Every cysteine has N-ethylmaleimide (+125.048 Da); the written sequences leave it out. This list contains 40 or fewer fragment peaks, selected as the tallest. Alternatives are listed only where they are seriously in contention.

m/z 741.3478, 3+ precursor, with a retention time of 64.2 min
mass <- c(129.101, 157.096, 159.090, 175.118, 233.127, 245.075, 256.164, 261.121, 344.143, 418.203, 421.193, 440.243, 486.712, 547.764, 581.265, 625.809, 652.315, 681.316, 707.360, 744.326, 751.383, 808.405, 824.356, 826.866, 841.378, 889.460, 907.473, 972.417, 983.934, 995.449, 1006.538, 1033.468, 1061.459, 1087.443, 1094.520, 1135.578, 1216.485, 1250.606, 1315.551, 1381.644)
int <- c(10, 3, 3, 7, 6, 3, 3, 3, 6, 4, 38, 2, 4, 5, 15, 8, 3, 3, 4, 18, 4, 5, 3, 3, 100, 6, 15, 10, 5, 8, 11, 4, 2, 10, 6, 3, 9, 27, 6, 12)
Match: GVVWQHTVVEDMPYYQDR
Probability correct: 0.99
Other possibilities: -
Elemental formula: C100H144N26O30S
Backbone bonds with an ion: 14 of 17
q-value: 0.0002
Neutral mass: 2221.022 Da
Stretches of unproven order: G1-V2, W4-Q5, Q16-D17
Ions assigned: a2 (129.101) | b2 (157.096) | immonium W (159.090) | y1 (175.118) | int(PY-CO) (233.127) | int(ED) (245.075) | b3 (256.164) | int(PY) (261.121) | int(VED) (344.143) | y3 (418.203) | y6++ (421.193) | y7++ (486.712) | y4 (581.265) | b11++ (625.809) | b6 (707.360) | y5 (744.326) | b7 (808.405) | y6-NH3 (824.356) | y13++ (826.866) | y6 (841.378) | b8-H2O (889.460) | b8 (907.473) | y7 (972.417) | y15++ (983.934) | b9 (1006.538) | y16++ (1033.468) | y8 (1087.443) | b10 (1135.578) | y9 (1216.485) | b11 (1250.606) | y10 (1315.551) | b12 (1381.644)

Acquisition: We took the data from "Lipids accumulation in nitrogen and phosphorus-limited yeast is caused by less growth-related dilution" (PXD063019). Species in the dataset: Yarrowia lipolytica and Rhodotorula toruloides. The enzyme used for digestion was trypsin. Note that fragmentation was by HCD.